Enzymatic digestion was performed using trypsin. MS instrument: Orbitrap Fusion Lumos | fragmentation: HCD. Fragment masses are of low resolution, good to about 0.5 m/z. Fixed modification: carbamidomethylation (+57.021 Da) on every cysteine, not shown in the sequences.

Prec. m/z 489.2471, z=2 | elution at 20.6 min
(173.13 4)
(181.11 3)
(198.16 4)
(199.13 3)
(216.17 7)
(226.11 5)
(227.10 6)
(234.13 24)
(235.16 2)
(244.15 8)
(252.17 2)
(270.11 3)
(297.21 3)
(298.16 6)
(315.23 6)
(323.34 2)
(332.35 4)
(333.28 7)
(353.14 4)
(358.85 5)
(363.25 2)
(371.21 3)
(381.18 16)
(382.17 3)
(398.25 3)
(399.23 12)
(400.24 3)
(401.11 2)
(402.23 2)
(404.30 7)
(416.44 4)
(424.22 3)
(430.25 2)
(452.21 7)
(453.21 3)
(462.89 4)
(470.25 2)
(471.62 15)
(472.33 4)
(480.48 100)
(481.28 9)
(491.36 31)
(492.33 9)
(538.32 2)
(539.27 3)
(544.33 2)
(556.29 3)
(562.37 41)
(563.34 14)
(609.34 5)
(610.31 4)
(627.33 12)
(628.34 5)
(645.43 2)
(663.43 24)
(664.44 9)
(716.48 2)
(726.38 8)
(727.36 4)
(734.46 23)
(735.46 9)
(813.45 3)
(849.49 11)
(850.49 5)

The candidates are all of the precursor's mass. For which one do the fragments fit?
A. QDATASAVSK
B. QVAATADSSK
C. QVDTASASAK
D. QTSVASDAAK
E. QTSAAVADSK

A (QDATASAVSK).

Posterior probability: 99%
Explained peaks: 226.11 is b2-18 | 227.10 is b2-17 | 234.13 is y2 | 244.15 is b2 | 297.21 is b3-18 | 298.16 is b3-17 | 333.28 is y3 | 398.25 is b4-18 | 399.23 is b4-17 | 400.24 is b4-17 isotope | 404.30 is y4 | 470.25 is b5-17 | 480.48 is parent-18^2 | 491.36 is y5 | 492.33 is y5 isotope | 544.33 is y6-18 | 556.29 is b6-18 | 562.37 is y6 | 563.34 is y6 isotope | 627.33 is b7-18 | 663.43 is y7 | 664.44 is y7 isotope | 716.48 is y8-18 | 726.38 is b8-18 | 734.46 is y8 | 735.46 is y8 isotope | 813.45 is b9-18 | 849.49 is y9 | 850.49 is y9 isotope